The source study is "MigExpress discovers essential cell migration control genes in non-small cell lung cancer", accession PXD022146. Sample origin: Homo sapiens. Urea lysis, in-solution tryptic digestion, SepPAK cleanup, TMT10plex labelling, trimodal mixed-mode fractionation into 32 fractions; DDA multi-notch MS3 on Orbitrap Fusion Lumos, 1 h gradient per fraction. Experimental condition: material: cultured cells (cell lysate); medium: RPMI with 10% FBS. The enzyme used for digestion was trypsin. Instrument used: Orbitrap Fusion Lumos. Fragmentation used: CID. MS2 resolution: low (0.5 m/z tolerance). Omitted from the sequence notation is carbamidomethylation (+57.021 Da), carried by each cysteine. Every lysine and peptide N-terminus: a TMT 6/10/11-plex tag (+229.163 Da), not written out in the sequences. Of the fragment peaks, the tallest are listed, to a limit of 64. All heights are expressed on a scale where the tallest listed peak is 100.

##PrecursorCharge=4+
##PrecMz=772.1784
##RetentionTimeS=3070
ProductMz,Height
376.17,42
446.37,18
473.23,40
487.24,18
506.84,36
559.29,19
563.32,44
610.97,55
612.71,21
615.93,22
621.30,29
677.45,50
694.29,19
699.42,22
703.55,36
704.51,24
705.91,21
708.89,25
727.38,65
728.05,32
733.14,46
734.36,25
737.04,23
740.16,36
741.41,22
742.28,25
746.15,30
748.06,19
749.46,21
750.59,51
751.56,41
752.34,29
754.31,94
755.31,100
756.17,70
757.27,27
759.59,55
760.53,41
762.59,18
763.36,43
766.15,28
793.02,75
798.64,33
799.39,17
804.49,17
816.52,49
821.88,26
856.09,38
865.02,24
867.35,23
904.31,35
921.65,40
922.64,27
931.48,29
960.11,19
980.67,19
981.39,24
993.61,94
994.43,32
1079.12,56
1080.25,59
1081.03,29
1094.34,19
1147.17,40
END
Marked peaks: y1 +K (376.17), y14++ (867.35), y15++ +E (931.48), y16++ +V (981.39), b4 (694.29), b7++ +NFG (506.84), b8++ +I (563.32), b10++ +VE (677.45), b11++ +G (705.91), b12++ +L (762.59), b23+++ (904.31), y2-NH3 (487.24)
Call: VIHDNFGIVEGLM(diox)TTVHAITATQK 45% / anything else 55%